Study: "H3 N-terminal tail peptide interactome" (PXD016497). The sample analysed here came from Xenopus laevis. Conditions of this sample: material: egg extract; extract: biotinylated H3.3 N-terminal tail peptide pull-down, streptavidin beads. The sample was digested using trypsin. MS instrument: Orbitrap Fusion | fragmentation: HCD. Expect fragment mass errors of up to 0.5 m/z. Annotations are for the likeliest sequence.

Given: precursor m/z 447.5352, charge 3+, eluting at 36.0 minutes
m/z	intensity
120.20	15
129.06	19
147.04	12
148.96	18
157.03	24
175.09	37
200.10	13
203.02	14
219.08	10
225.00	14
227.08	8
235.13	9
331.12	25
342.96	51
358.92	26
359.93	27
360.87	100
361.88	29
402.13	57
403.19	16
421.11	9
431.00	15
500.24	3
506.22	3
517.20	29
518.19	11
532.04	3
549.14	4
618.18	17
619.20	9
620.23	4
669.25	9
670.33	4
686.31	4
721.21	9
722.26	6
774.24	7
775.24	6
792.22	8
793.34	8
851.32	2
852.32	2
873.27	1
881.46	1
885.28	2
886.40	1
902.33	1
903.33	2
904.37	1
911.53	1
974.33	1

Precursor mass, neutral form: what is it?
The neutral mass is 1339.584 Da, from (m/z − 1.00728) × 3.

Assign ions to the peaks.
175.09 y1 +R; 331.12 y3 +GV; 402.13 y4 +A; 517.20 y5 +D; 721.21 y7 +CT; 360.87 y7++; 792.22 y8 +A; 203.02 b2 +SD; 421.11 b4 +FA; 549.14 b5 +Q; 620.23 b6 +A; 157.03 y1-H2O; 500.24 y5-NH3; 774.24 y8-H2O; 903.33 y9-NH3; 532.04 b5-NH3; 618.18 y6 or y12-H2O++; 403.19 y4 isotope; 518.19 y5 isotope; 904.37 y9-NH3 isotope

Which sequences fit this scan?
{"SDFAQACTDAGVR": "99%"}

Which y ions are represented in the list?
y1, y3, y4, y5, y7 and y8.

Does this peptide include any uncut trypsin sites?
Count: 0.

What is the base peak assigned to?
m/z 360.87, ion y7++, the last 7 residues (CTDAGVR), charge 2+.